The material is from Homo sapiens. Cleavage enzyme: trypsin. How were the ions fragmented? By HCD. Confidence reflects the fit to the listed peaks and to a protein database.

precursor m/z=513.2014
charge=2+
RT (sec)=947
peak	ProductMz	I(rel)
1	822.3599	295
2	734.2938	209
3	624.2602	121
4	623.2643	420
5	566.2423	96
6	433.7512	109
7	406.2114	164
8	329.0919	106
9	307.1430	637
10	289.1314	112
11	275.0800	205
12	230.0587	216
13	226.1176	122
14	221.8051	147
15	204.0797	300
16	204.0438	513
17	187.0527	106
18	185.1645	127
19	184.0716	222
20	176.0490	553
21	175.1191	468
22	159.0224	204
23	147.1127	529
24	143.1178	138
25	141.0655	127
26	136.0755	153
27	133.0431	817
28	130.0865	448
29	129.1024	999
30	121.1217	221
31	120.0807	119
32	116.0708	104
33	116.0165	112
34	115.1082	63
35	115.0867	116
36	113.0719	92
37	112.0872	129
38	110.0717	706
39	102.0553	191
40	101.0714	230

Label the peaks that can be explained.
147.1127 -> y(1) +K, 307.1430 -> y(2) +C[+57.0215], 406.2114 -> y(3) +V, 566.2423 -> y(4) +C[+57.0215], 623.2643 -> y(5) +G, 822.3599 -> y(7) +AQ, 204.0438 -> b(1) +[+43.0058]-C[+57.0215], 275.0800 -> b(2) +A, 129.1024 -> y(1)-H2O, 130.0865 -> y(1)-NH3, 289.1314 -> y(2)-H2O, 734.2938 -> y(6)-NH3, 176.0490 -> a(1), 101.0714 -> Imm-Q, 133.0431 -> Imm-C(cam)

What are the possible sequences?
[+43.0058]-C[+57.0215]AQGC[+57.0215]VC[+57.0215]K
Posterior probability: 0.99

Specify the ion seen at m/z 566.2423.
The peak at m/z 566.2423 belongs to y(4), i.e. the last 4 residues (CVCK), charge 1+.

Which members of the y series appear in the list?
y1, y2, y3, y4, y5 and y7.

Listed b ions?
b1 and b2.

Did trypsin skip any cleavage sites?
None present.